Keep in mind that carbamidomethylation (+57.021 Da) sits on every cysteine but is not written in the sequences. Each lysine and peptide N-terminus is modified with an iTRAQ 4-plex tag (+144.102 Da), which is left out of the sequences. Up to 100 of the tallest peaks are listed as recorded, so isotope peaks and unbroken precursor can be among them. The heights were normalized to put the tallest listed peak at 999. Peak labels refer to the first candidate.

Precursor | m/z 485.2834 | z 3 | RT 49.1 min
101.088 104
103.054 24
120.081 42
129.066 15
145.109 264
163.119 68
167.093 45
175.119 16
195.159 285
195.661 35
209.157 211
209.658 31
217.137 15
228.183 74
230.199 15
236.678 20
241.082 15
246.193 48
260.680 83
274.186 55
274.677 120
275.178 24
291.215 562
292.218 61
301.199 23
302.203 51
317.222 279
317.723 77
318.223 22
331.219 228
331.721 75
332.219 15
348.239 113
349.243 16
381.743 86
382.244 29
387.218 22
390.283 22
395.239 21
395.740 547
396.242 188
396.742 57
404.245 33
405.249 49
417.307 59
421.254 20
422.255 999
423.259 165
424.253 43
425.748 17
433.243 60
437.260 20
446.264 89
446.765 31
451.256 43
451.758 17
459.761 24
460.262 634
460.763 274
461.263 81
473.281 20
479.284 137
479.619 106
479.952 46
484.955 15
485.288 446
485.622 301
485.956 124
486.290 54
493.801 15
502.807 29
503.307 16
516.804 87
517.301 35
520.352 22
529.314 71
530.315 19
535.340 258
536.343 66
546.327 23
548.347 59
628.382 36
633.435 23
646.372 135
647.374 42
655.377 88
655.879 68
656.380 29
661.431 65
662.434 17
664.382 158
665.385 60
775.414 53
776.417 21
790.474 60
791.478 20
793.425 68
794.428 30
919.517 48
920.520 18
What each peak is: 145.109 whole tag, 209.157 b(1)^2, 209.658 b(1)^2 iso1, 274.186 y(1)-NH3, 274.677 b(2)^2, 275.178 b(2)^2 iso1, 291.215 y(1), 292.218 y(1) iso1, 331.219 b(3)^2, 331.721 b(3)^2 iso1, 395.740 b(4)^2, 396.242 b(4)^2 iso1, 396.742 b(4)^2 iso2, 404.245 y(2)-H2O, 417.307 b(1), 422.255 y(2), 423.259 y(2) iso1, 451.256 b(5)-H2O^2, 451.758 b(5)-H2O^2 iso1, 460.262 b(5)^2, 460.763 b(5)^2 iso1, 461.263 b(5)^2 iso2, 479.284 parent-H2O^3, 479.619 parent-H2O^3 iso1, 479.952 parent-H2O^3 iso2, 485.288 parent^3, 485.622 parent^3 iso1, 485.956 parent^3 iso2, 486.290 parent^3 iso3, 516.804 b(6)^2, 517.301 b(6)^2 iso1, 520.352 a(2), 535.340 y(3), 536.343 y(3) iso1, 548.347 b(2), 633.435 a(3), 646.372 y(4)-H2O, 647.374 y(4)-H2O iso1, 661.431 b(3), 662.434 b(3) iso1, 664.382 y(4), 665.385 y(4) iso1, 775.414 y(5)-H2O, 776.417 y(5)-H2O iso1, 790.474 b(4), 791.478 b(4) iso1, 793.425 y(5), 794.428 y(5) iso1, 919.517 b(5), 920.520 b(5) iso1
Possible identities:
1) KMLEEIMK, probability 99%
PTMs: only the fixed ones
Chemical formula: C56[13C]9H116N13[15N]3O16S2
Monoisotopic mass: 1452.8410 Da
Precursor error: -8.6 ppm
Intensity explained: 75%
Backbone bonds with an ion: 7 of 7
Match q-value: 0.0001
Protein's organism: Homo sapiens
Measured neutral mass: 1452.828 Da
Residues the ladder does not order: none

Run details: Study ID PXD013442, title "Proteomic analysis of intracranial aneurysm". Sample species: Homo sapiens. The sample: material: brain vessel tissue; groups in itraq mix: control and three intracranial aneurysm subgroups (pooled). The sample was digested using trypsin. MS2 spectra: HCD, acquired on LTQ Orbitrap.